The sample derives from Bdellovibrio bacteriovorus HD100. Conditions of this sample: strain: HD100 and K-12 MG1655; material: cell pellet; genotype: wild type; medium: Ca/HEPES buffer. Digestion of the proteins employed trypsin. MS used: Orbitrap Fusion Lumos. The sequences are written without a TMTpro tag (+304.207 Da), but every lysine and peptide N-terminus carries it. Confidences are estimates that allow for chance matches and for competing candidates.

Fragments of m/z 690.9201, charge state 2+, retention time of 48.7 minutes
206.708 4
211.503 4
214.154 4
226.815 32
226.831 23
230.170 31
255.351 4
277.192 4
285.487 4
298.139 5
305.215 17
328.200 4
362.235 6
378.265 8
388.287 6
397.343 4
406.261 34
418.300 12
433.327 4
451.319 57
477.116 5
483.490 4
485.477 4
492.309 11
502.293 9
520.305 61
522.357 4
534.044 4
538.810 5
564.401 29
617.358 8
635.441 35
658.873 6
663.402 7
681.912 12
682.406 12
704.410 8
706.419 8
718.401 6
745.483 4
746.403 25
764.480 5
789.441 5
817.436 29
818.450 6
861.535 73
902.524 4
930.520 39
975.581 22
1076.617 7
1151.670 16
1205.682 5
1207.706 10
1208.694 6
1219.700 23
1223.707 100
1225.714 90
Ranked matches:
1. TNPEALK: 0.99
Modifications: only the fixed ones
Elemental formula: C49[13C]14H107N11[15N]4O18
Share of listed intensity explained: 52%
From protein: Putative polysaccharide deacetylase (Bd3279, Q6MI90)
Protein positions: 209-215
Ion assignments: y1 451.32; y2 564.40; y3 635.44; y4 764.48; y5 861.54; y6 975.58; b1 406.26; b2 520.31; b3 617.36; b4 746.40; b5 817.44; b6 930.52; b2-H2O 502.29; a1 378.27; a2 492.31; a4 718.40; a5 789.44; a6 902.52; p-H2O++ 681.91; p-NH3++ 682.41; internal-PEA 298.14; tag ion 305.22